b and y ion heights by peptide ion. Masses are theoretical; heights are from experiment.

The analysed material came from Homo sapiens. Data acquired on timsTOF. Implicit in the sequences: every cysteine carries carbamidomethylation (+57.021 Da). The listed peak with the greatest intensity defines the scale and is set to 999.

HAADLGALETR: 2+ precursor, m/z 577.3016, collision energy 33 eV
[395.167,736](b4) [405.209,977](y3) [565.273,977](b6) [589.330,812](y5) [646.352,680](y6)
[749.394,856](b8) [759.436,812](y7) [874.463,834](y8) [945.500,845](y9) [979.484,999](b10)
[1016.537,626](y10)

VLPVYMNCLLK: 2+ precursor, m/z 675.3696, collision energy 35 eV
[310.213,785](b3) [572.344,693](b5) [647.354,571](y5) [703.385,459](b6) [778.395,652](y6)
[941.458,571](y7) [1040.527,826](y8) [1137.579,999](y9)

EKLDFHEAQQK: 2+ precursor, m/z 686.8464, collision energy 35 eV
[258.145,551](b2) [371.229,551](b3) [403.230,654](y3) [474.267,644](y4) [486.256,392](b4)
[603.310,999](y5) [740.369,635](y6) [770.383,635](b6) [887.437,243](y7) [899.426,803](b7)
[970.463,691](b8) [1002.464,290](y8) [1098.521,196](b9) [1115.548,616](y9)

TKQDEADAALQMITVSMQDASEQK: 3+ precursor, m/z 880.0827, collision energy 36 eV
[562.283,690](y5) [586.283,608](b11^2) [651.803,608](b12^2) [668.824,636](y12^2) [677.310,82](y6)
[708.345,699](b13^2) [805.369,726](y7) [925.953,608](y17^2) [930.416,636](b9) [936.409,463](y8)
[981.469,627](b18^2) [1018.985,999](y19^2) [1023.441,245](y9) [1083.506,291](y20^2) [1122.510,327](y10)
[1223.557,209](y11) [1302.599,618](b12)

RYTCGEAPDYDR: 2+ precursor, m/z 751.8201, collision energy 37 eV
[453.209,767](y3) [638.271,555](b5) [665.289,605](y5) [736.326,454](y6) [767.314,706](b6)
[838.351,535](b7) [1050.431,999](b9) [1213.494,394](b10) [1328.521,373](b11)

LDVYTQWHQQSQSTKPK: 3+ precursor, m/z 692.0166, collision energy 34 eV
[328.187,433](b3) [372.261,592](y3) [473.308,690](y4) [491.250,619](b4) [560.340,734](y5)
[584.807,716](y10^2) [677.847,672](y11^2) [688.399,195](y6) [720.356,592](b6) [741.876,575](y12^2)
[775.431,256](y7) [792.400,919](y13^2) [873.932,999](y14^2) [903.489,80](y8) [915.942,283](b15^2)
[923.466,504](y15^2) [980.979,619](y16^2) [1031.548,460](y9) [1168.607,575](y10)

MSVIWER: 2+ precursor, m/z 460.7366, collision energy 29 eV
[304.162,335](y2) [490.241,397](y3) [603.325,633](y4) [617.312,500](b5) [702.393,438](y5)
[789.425,999](y6)

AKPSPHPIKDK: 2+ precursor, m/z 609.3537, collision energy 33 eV
[262.140,710](y2) [600.372,833](y5) [737.430,588](y6) [834.483,655](y7) [921.515,400](y8)
[956.568,599](b9) [1018.568,999](y9)

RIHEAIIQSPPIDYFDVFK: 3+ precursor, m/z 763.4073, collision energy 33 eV
[304.169,411](b5^2) [360.711,705](b6^2) [393.250,385](y3) [407.251,300](b3) [417.253,999](b7^2)
[481.283,803](b8^2) [508.277,307](y4) [524.799,646](b9^2) [536.294,287](b4) [573.325,542](b10^2)
[607.331,202](b5) [620.816,725](y10^2) [655.345,346](y5) [664.332,620](y11^2) [678.393,548](b12^2)
[720.415,940](b6) [728.361,444](y12^2) [818.408,346](y6) [833.499,575](b7) [890.973,457](b15^2)
[933.435,255](y7) [961.558,470](b8) [998.020,666](b17^2) [1048.590,483](b9) [1143.572,588](y9)
[1240.625,294](y10) [1327.657,340](y11) [1455.715,65](y12)